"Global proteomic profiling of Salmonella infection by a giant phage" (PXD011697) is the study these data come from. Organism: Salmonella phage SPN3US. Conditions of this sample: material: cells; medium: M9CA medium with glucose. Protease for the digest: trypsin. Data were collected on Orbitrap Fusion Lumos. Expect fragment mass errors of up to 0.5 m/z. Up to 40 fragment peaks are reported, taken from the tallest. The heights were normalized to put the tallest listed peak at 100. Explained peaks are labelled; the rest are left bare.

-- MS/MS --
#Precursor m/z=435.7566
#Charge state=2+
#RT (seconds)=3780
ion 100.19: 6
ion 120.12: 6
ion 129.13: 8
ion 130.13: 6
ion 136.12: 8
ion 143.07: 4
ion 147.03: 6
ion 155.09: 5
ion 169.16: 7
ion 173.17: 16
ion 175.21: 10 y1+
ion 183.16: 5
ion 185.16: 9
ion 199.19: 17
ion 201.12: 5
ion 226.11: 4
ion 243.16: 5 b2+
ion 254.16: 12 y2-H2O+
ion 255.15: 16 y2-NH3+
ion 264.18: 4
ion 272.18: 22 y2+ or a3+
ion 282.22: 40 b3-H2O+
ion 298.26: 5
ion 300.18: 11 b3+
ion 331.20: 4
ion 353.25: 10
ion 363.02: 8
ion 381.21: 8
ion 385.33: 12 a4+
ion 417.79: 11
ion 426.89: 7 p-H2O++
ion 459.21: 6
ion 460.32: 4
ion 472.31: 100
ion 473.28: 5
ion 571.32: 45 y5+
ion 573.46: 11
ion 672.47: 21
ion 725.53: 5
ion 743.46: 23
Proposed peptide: (ac)-SIGIVSPR
Probability correct: 95%
Calculated mass: 869.4971 Da
Matched intensity: 35%
Cleavages seen: 3 of 7
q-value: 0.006
Precursor neutral mass: 869.499 Da
Order not shown by the fragments: S1-I2, I4-P7